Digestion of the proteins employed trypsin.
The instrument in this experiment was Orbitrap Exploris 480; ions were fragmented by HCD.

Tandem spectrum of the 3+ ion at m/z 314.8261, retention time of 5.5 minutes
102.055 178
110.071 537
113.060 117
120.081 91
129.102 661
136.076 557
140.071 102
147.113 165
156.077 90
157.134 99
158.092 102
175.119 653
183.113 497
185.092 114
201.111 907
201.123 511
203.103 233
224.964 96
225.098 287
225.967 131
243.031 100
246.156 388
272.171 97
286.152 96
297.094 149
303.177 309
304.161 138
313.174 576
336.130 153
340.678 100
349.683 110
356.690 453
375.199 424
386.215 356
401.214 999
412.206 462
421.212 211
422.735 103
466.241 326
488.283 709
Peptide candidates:
- TESHLEAR 0.99
PTMs: none | Chemical formula: C38H63N13O15 | Calculated mass: 941.4567 Da | Mass error: -0.2 ppm | Matched intensity: 40% | Bonds covered: 7 of 7 | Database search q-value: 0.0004 | Neutral mass: 941.456 Da | Order not fixed by the main ion series: none
Peak assignments: 102.055: imm. E; 110.071: imm. H; 158.092: y1-NH3+; 175.119: y1+; 203.103: a2+; 246.156: y2+; 313.174: y5++; 356.690: y6++; 375.199: y3+; 412.206: y7-H2O++; 421.212: y7++; 488.283: y4+